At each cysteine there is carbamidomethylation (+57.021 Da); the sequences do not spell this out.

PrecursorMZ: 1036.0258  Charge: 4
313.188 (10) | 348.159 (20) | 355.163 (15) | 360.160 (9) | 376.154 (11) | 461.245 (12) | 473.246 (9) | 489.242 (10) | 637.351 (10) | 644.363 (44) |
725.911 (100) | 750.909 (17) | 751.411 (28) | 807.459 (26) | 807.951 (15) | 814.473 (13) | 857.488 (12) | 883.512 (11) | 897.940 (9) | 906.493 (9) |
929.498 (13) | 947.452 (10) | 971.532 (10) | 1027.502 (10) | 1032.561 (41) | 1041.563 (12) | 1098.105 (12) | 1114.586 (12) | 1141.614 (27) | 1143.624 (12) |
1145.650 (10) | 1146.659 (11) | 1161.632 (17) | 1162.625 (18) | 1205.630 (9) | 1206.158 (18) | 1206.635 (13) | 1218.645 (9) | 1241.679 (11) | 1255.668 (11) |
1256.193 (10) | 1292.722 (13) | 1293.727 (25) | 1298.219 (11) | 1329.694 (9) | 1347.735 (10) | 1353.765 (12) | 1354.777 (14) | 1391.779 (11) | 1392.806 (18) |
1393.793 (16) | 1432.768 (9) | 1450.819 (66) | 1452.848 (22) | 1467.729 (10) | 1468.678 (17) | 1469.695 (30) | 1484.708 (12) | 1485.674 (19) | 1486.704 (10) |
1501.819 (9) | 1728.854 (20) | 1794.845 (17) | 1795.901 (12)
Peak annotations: b3 = 348.159; internal PQE = 355.163; b4 = 461.245; y6 = 644.363; y14²⁺ = 725.911; y8 = 814.473; b17²⁺ = 897.940; y9 = 929.498; b8 = 947.452; y11 = 1143.624; y13 = 1353.765; y13 isotope = 1354.777; y14 = 1450.819; b17 = 1794.845
Sequences that fit:
1) SM[Oxidation]ILEDLESALAEHAPAPQEVNSELPPLTIDGIPVSVDK (prob. 90%)
Modifications: oxidation on M2; Elemental formula: C181H294N44O64S; Precursor mass error: -2.0 ppm; Intensity explained: 33%; Cleavages seen: 10 of 38; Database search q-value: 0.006; Protein match: Nuclear respiratory factor 1 (NRF1, Q16656)

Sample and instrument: Sample from Homo sapiens. Sample conditions: material: anti-Flag immunoprecipitate from whole-cell lysate; extract: Flag affinity pull-down, SDS-PAGE gel bands. The proteins had been digested by trypsin. The instrument was Q Exactive HF, and the fragmentation method was HCD.